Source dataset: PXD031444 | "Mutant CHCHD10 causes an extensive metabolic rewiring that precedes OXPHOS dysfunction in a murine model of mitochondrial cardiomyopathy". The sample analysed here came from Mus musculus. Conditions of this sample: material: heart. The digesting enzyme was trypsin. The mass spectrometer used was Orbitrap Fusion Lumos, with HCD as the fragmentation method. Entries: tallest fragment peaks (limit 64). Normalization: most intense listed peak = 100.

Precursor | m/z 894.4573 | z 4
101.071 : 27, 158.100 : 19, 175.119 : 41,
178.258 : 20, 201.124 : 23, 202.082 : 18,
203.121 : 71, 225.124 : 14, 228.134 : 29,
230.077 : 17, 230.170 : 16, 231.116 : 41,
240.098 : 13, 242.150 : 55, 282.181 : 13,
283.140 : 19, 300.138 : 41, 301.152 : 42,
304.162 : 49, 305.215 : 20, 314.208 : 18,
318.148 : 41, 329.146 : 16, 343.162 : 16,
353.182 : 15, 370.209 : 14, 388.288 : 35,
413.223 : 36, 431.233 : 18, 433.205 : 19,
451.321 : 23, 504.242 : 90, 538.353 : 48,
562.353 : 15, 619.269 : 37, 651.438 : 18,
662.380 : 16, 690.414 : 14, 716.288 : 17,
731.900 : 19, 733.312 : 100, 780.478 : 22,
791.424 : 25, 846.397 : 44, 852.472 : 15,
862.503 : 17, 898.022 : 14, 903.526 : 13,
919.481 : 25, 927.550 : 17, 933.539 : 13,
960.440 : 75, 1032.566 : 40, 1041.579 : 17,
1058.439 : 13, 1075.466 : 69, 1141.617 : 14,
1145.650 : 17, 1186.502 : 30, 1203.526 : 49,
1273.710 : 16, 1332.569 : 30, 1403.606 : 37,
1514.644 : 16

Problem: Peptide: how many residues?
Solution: Peptide length = 28 residues.

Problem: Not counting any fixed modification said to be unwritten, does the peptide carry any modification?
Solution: Yes, the following: a TMTpro tag on K8.

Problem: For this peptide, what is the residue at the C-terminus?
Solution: It is arginine (R).

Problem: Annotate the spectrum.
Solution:
* 175.119 = y(1)
* 304.162 = y(2)
* 433.205 = y(3)
* 504.242 = y(4)
* 619.269 = y(5)
* 733.312 = y(6)
* 846.397 = y(7)
* 960.440 = y(8)
* 1075.466 = y(9)
* 1203.526 = y(10)
* 1332.569 = y(11)
* 1403.606 = y(12)
* 231.116 = b(2)
* 318.148 = b(3)
* 431.233 = b(4)
* 731.900 = b(10)++
* 852.472 = b(12)++
* 716.288 = y(6)-NH3
* 1058.439 = y(9)-NH3
* 1186.502 = y(10)-NH3
* 1514.644 = y(13)-NH3
* 300.138 = b(3)-H2O
* 413.223 = b(4)-H2O
* 203.121 = a(2)
* 201.124 = internal SL
* 202.082 = internal ND-CO
* 228.134 = internal QV
* 230.077 = internal ND
* 242.150 = internal LQ
* 314.208 = internal SLL
* 329.146 = internal QAE
* 343.162 = internal NDL
* 370.209 = internal QLQ
* 562.353 = internal EK[+304.2071]
* 662.380 = internal K[+304.2071]ND
* 690.414 = internal QEK[+304.2071]
* 791.424 = internal EK[+304.2071]ND
* 101.071 = Q immonium
* 305.215 = intact tag

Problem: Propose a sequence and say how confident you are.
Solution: MVSLLQEK[+304.2071]NDLQLQVQAEQDNLNDAEER, 99%

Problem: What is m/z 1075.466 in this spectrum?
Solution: m/z 1075.466 is identified as y(9), representing the last 9 residues (DNLNDAEER), charge 1+.

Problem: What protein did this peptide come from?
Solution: Myosin-6 (Myh6, Q02566), residues 879 to 906.

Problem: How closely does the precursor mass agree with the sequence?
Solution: Theoretical m/z 894.4549; mass error +2.7 ppm.